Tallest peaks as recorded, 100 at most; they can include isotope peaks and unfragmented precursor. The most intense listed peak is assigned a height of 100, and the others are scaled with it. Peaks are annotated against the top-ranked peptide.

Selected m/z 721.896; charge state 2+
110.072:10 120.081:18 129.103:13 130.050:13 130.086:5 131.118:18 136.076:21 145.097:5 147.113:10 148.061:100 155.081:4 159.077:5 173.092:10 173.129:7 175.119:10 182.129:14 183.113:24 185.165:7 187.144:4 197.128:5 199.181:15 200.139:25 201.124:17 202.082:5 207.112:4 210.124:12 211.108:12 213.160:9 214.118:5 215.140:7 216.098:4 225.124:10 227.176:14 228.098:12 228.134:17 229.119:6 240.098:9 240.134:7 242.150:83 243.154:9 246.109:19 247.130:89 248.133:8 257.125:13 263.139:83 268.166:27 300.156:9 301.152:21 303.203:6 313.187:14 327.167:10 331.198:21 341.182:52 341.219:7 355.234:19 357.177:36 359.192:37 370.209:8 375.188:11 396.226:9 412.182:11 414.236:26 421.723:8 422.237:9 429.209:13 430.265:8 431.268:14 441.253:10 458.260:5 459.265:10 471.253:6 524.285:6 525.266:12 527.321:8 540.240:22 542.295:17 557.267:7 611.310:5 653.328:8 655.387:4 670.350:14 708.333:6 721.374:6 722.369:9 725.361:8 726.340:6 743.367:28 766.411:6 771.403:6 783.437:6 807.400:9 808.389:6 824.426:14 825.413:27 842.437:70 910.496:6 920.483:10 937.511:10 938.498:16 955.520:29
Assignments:
ion	m/z
y1-H2O	130.05
a2	145.10
y1	148.06
b2-H2O	155.08
b2	173.09
y2-H2O	229.12
y2	247.13
y2 M+1	248.13
b3-H2O	268.17
int(SNV)	301.15
int(LQV)	341.22
int(LLQ)	355.23
y3-H2O	357.18
int(LQQ)	370.21
y3	375.19
b4-H2O	396.23
b4	414.24
int(QSNV)	429.21
int(TLQQ)	471.25
b5-H2O	524.29
b5-NH3	525.27
b5	542.30
b6-H2O	611.31
b7-H2O	725.36
b7-NH3	726.34
b7	743.37
b8-H2O	824.43
b8-NH3	825.41
b8	842.44
b9-H2O	937.51
b9-NH3	938.50
b9	955.52
Possible identities: {"ATLQQSNVLLQVE": "99%"}
Modifications: none; Explained intensity: 42%; Cleavages seen: 9 of 12; Source protein: Heat shock 70 kDa protein 14 (SFRICE019243.2, A0A2H1WS87); Protein's organism: Spodoptera frugiperda; Observed mass: 1441.777 Da; Residues whose order the peaks leave open: A1-T2, L3-Q4, S6-N7

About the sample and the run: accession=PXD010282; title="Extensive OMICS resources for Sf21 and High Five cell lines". Species in the dataset: Spodoptera frugiperda and Trichoplusia ni. Sample conditions: strain: Sf21; material: cells; extract: tryptic peptides, high pH reversed-phase prefractionated; method: MaxQuant Andromeda peak list, HCD FTMS. Peptides were produced with trypsin as the protease. The software merged each recognised isotope cluster into one peak at charge 1.